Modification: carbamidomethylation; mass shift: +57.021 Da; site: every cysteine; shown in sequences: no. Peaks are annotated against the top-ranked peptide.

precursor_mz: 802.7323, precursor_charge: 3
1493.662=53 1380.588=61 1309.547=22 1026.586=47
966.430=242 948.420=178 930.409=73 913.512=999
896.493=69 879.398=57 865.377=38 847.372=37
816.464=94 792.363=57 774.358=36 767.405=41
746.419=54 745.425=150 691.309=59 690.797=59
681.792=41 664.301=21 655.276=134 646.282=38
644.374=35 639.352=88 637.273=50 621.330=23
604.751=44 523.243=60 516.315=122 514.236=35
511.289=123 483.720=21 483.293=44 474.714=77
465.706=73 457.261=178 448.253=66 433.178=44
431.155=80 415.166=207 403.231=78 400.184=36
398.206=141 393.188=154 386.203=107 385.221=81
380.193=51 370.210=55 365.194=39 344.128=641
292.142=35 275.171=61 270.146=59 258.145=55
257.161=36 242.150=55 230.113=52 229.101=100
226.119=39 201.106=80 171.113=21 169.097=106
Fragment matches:
169.097 int. PA
171.113 a2
201.106 int. PM-CO
229.101 int. PM
230.113 int. TQ
242.150 int. QL
257.161 y2-H2O
258.145 y2-NH3
270.146 int. PAT
275.171 y2
292.142 int. PGH
344.128 int. PMD
365.194 a4
370.210 int. QLQ
385.221 y3-H2O
386.203 y3-NH3
393.188 b4
398.206 int. PATQ
400.184 int. PSSQ
403.231 y3
415.166 int. PMDA
448.253 y8-H2O++
457.261 y8++
474.714 b10-H2O++
483.720 b10++
511.289 int. PATQL
516.315 y4
523.243 b11-H2O++
644.374 y5
655.276 b13++
664.301 b7
681.792 b14-H2O++
690.797 b14++
745.425 y6
774.358 b8-H2O
792.363 b8
816.464 y7
879.398 b9
896.493 y8-NH3
913.512 y8
948.420 b10-H2O
966.430 b10
1026.586 y9
1309.547 b13
1380.588 b14
1493.662 b15
Likeliest peptide: TPGHPSSQSSPMDALPATQLQQK
Confidence in the match: 99%
Monoisotopic mass: 2405.1645 Da
Precursor error: +4.4 ppm
Protein match: phosphoinositide 5-phosphatase (SYNJ1, A0ABI7XMD3)
Position in protein: 1075-1097
Organism: Felis catus
Precursor neutral mass: 2405.175 Da

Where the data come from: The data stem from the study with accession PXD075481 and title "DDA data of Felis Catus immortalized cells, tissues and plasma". The sample was taken from Felis catus. The sample: material: brain tissue; health: healthy. The digesting enzyme was trypsin. Measured on Q Exactive HF (HCD).